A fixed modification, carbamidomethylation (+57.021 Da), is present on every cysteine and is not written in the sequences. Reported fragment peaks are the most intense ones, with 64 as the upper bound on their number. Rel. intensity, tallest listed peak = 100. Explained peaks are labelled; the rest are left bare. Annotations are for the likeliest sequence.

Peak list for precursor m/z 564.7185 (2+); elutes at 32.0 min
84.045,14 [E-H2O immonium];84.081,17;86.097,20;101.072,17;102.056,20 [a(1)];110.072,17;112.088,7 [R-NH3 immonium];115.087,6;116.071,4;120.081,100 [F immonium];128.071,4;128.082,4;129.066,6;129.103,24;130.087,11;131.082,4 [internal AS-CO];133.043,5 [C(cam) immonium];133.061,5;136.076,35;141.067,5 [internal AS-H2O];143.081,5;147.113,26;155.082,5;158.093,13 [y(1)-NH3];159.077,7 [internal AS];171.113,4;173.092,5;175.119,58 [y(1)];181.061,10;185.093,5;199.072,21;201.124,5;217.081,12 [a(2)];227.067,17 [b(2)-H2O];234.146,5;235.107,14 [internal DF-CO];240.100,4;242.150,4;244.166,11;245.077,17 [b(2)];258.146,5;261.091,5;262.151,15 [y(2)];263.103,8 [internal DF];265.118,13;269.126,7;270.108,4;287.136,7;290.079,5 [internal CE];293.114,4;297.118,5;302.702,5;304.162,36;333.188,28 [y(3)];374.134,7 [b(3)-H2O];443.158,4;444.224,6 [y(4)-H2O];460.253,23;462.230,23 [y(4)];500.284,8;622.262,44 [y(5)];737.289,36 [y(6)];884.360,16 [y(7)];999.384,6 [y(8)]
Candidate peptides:
1. EDFDCEASR - 99%
Monoisotopic mass: 1127.4190 Da; Mass error: +3.1 ppm; Matched intensity: 54%; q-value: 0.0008; Protein: Calponin-homology (CH) domain-containing protein (cpn-4, O44727); Location: 43-51; Organism: Caenorhabditis elegans; Residues whose order the peaks leave open: none

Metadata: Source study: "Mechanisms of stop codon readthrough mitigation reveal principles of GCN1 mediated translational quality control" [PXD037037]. Organisms in this study: Caenorhabditis elegans and Homo sapiens. The proteins were cleaved with trypsin. Fragmentation by HCD; spectra measured on Q Exactive HF.